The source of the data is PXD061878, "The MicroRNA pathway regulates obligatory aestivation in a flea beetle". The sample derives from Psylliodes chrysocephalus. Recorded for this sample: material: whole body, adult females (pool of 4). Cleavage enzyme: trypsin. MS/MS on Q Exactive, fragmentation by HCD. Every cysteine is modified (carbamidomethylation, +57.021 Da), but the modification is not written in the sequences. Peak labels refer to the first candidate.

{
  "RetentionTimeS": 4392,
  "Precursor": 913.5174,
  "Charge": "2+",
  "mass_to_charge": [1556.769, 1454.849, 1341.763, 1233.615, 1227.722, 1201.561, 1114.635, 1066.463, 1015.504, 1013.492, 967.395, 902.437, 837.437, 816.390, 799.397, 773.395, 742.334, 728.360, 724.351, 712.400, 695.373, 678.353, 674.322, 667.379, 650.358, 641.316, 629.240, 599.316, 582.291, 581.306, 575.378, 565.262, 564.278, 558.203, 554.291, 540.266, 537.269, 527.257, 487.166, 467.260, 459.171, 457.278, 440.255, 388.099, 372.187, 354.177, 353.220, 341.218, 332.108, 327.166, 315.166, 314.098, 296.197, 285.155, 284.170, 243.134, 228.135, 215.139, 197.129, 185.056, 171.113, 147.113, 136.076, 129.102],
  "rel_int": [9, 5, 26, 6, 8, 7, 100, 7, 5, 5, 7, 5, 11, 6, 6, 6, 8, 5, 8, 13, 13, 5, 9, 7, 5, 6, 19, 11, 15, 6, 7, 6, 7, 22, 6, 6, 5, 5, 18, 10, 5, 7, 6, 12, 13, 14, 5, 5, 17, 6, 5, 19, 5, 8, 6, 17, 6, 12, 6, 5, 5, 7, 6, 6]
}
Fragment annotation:
147.113: y1 +K
575.378: y5
1114.635: y10
1227.722: y11 +I
1341.763: y12 +N
1454.849: y13 +I
171.113: b2 +IG
285.155: b3 +N
372.187: b4 +S
599.316: b6 +IN
712.400: b7 +I
129.102: y1-H2O
354.177: b4-H2O
467.260: b5-H2O
581.306: b6-H2O
582.291: b6-NH3
695.373: b7-NH3
197.129: internal PV
215.139: internal TI
228.135: internal IN
315.166: internal NSI
341.218: internal INI
540.266: internal PVDEV
641.316: internal PVDEVT
Call: IGNSINIPVDEVTTILK
Est. probability: 0.99
Mods: none | Chemical formula: C81H140N20O27 | Mass error: +0.3 ppm | Explained intensity: 49% | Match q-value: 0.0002 | Protein match: Rhodanese domain-containing protein (PSYICH_LOCUS11817, A0A9P0D5P3) | Organism: Psylliodes chrysocephalus | Observed mass: 1825.020 Da